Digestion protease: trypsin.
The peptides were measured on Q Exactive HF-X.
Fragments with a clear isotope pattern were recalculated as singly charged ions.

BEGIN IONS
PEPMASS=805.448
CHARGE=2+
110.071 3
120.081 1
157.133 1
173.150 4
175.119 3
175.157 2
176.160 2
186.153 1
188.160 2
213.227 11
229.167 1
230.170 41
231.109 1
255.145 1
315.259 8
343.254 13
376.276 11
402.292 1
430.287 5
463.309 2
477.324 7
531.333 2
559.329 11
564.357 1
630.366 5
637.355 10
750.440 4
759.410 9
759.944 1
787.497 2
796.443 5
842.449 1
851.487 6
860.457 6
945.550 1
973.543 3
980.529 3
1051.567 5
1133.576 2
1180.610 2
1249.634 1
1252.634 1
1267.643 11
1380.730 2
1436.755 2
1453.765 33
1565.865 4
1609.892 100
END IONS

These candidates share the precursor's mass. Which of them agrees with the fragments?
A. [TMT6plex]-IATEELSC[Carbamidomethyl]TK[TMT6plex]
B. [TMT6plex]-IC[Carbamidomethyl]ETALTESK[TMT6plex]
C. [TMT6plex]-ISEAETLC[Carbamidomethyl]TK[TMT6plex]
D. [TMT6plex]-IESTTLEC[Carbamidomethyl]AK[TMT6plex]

C; [TMT6plex]-ISEAETLC[Carbamidomethyl]TK[TMT6plex].

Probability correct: 99%
Annotation: 1609.89: precursor, 230.17: cleaved tag, 343.25: b1, 1267.64: y9, 376.28: y1, 559.33: b3, 637.36: y3, 759.41: b5, 315.26: a1, 477.32: y2, 860.46: b6, 851.49: y5, 1051.57: y7, 630.37: b4, 430.29: b2, 796.44: precursor-18^2, 750.44: y4, 973.54: b7, 980.53: y6, 531.33: a3, 1180.61: y8, 1133.58: b8, 842.45: b6-18, 1249.63: y9-18, 945.55: a7, 402.29: a2